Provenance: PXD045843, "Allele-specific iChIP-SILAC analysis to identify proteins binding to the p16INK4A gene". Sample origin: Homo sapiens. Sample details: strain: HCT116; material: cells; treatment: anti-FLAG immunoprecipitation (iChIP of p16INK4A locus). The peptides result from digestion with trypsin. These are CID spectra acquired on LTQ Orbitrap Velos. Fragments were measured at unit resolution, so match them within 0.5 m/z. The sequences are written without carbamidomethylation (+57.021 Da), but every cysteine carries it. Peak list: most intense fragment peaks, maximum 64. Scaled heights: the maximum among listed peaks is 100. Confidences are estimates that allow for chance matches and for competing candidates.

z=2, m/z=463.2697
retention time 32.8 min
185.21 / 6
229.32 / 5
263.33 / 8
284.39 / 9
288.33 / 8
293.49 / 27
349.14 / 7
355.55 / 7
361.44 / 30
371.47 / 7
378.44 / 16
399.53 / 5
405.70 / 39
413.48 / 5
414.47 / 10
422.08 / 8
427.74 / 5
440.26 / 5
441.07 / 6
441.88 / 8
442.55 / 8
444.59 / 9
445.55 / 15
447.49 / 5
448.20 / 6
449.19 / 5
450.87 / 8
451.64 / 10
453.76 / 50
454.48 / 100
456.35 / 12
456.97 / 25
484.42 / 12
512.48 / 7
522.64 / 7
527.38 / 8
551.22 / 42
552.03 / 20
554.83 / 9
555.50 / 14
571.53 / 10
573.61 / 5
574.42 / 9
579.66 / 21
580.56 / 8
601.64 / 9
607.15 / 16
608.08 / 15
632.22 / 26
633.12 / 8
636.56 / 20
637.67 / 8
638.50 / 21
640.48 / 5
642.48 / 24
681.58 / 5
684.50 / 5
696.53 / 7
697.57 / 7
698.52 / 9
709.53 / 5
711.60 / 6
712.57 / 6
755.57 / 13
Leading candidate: GLLSAEVAR(+10), probability 0.98
Matched intensity: 24%
Cleavages seen: 6 of 8
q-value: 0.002
Protein's organism: Homo sapiens
Matched peaks:
mz,ion
185.21,y1
284.39,b3
371.47,b4
378.44,y7^2+
454.48,precursor-18^2+
484.42,y4
555.50,y5
571.53,b6
642.48,y6
755.57,y7